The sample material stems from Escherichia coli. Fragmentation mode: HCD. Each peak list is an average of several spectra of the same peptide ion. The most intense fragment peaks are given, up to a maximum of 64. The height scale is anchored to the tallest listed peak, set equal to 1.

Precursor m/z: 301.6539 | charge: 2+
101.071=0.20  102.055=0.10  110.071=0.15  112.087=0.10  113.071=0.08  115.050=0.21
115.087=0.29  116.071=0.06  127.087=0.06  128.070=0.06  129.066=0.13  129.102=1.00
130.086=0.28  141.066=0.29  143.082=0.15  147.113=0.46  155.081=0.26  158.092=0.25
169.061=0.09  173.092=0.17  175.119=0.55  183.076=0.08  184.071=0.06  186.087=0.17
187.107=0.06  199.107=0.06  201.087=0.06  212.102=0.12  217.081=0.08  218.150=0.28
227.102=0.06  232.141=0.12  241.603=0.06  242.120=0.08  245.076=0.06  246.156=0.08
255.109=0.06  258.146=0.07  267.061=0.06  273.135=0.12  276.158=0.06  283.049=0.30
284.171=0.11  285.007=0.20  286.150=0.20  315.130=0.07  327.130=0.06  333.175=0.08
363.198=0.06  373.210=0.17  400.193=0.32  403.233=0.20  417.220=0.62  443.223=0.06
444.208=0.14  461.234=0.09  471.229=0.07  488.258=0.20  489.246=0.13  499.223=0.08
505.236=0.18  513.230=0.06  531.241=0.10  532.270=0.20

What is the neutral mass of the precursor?
Computed: 601.293 Da. Method: (m/z − 1.00728) × 2.

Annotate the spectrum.
175.119: y1 +R
246.156: y2 +A
417.220: y4 +NG
488.258: y5 +A
115.050: b2 +GG
186.087: b3 +A
286.150: y3-NH3
400.193: y4-NH3
471.229: y5-NH3
158.092: a3
112.087: Imm-R-NH3

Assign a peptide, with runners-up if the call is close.
GGANGAR [0.98]

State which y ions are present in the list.
y1, y2, y4 and y5.